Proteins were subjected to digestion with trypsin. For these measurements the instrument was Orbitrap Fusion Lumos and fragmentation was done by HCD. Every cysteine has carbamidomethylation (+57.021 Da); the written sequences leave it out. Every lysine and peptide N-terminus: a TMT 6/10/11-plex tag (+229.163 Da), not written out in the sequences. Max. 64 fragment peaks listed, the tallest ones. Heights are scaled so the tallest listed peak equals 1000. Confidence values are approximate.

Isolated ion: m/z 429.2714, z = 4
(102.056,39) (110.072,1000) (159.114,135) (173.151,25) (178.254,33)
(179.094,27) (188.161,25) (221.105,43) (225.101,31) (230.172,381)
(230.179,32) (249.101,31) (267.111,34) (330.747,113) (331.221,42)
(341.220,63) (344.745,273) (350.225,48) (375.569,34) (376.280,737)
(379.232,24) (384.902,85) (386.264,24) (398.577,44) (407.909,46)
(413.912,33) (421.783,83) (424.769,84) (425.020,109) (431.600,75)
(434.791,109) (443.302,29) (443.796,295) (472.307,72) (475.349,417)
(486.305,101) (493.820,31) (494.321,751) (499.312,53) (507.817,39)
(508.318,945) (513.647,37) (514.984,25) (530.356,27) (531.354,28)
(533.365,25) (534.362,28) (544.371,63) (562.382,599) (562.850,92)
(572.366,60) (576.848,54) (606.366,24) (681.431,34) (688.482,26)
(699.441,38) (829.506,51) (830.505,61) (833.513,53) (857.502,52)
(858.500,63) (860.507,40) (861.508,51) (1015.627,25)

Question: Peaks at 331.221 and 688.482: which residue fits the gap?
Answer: The spacing of 357.261 matches lysine (K) with a TMT 6/10/11-plex tag, whose residue mass is 357.258.

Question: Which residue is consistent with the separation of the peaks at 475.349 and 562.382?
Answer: They sit 87.033 apart, and that matches serine (S) (residue mass 87.032).

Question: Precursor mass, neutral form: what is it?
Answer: First m/z − 1.00728, then × 4: 1713.056 Da.

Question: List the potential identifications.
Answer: TKPTQ(deam)HSVK
Assignment confidence: confident, 99%

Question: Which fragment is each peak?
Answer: 110.072 -> imm(H), 508.318 -> b5(2+), 376.280 -> y1, 562.382 -> y3, 475.349 -> y2, 230.172 -> tag ion, 443.796 -> b4(2+), 344.745 -> b2(2+), 425.020 -> prec-18(4+) 13C, 434.791 -> b4-18(2+), 384.902 -> b6(3+), 424.769 -> prec-18(4+), 544.371 -> y3-18, 341.220 -> y4-18(2+), 576.848 -> b6(2+), 499.312 -> b5-18(2+), 350.225 -> y4(2+), 331.221 -> b1, 699.441 -> y4, 267.111 -> int. Q(deam)H, 681.431 -> y4-18, 413.912 -> b7(3+), 225.101 -> int. HS, 688.482 -> b2, 1015.627 -> b5

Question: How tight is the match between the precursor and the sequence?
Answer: Theoretical m/z 429.2671; mass error +10.0 ppm.

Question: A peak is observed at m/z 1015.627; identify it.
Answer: What appears at m/z 1015.627 is b5, namely the first 5 residues (TKPTQ), charge 1+.